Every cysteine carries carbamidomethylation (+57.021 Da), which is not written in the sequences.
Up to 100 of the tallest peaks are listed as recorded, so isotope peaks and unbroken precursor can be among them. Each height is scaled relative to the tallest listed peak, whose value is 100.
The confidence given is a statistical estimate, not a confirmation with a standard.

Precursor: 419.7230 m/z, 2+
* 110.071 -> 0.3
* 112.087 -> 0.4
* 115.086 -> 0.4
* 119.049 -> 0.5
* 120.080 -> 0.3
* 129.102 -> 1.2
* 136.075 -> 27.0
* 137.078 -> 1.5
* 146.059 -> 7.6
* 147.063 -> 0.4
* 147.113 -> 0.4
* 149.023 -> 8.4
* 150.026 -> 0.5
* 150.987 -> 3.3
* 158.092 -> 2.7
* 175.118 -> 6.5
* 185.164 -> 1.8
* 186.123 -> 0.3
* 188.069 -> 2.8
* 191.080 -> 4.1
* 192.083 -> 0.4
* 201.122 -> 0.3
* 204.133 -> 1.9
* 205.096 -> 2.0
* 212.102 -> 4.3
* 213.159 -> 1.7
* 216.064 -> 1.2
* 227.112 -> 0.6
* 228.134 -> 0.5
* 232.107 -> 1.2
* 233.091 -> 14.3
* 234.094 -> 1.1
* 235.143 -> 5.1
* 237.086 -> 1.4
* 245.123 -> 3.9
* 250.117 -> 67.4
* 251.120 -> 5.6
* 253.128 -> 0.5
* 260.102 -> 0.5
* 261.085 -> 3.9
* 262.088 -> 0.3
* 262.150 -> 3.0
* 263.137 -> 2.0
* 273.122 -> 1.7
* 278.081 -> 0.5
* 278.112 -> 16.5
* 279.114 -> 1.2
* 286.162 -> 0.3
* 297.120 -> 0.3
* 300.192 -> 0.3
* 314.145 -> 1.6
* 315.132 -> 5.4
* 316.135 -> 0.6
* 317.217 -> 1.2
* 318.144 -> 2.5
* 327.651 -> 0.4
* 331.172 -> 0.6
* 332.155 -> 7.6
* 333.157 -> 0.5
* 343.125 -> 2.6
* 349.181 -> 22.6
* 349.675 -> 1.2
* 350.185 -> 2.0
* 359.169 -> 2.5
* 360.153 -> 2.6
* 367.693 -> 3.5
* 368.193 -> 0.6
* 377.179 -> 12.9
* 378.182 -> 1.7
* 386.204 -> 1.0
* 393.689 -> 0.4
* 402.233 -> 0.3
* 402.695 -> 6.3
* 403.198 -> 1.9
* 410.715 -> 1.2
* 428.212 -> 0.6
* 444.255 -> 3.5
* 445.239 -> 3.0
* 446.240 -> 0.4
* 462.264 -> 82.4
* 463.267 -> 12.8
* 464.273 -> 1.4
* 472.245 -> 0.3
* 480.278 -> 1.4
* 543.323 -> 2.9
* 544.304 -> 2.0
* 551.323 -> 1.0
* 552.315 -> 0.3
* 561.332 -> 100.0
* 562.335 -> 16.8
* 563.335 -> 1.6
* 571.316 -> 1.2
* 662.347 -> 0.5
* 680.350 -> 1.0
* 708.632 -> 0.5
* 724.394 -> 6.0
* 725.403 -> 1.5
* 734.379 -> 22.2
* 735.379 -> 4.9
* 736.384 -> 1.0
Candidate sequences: {"NYVLSSR": "fairly high", "NYVISSR": "very low"}
These differ only by I and L, which have the same mass.
Modified residues: none
Molecular formula: C36H59N11O12
Theoretical neutral mass: 837.4345 Da
Error: -3.6 ppm
Explained intensity: 78%
Bonds covered: 6 of 6
Precursor neutral mass: 837.431 Da
Order taken from the database: none
Annotated peaks, taking the likeliest candidate: 112.087 [R-NH3 immonium], 136.075 [Y immonium], 137.078 [Y immonium iso1], 158.092 [y1-NH3], 175.118 [y1], 185.164 [internal VL-CO], 201.122 [internal LS], 213.159 [internal VL], 235.143 [internal YV-CO], 245.123 [y2-NH3], 250.117 [a2], 251.120 [a2 iso1], 260.102 [b2-H2O], 261.085 [b2-NH3], 262.088 [b2-NH3 iso1], 262.150 [y2], 263.137 [internal YV], 278.112 [b2], 279.114 [b2 iso1], 300.192 [internal VLS], 331.172 [y3-H2O], 332.155 [y3-NH3], 333.157 [y3-NH3 iso1], 349.181 [y3], 350.185 [y3 iso1], 359.169 [b3-H2O], 360.153 [b3-NH3], 377.179 [b3], 378.182 [b3 iso1], 410.715 [p-H2O^2+], 444.255 [y4-H2O], 445.239 [y4-NH3], 446.240 [y4-NH3 iso1], 462.264 [y4], 463.267 [y4 iso1], 464.273 [y4 iso2], 543.323 [y5-H2O], 544.304 [y5-NH3], 561.332 [y5], 562.335 [y5 iso1], 563.335 [y5 iso2], 724.394 [y6], 725.403 [y6 iso1]

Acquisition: Species: Homo sapiens. Note that fragmentation was by HCD.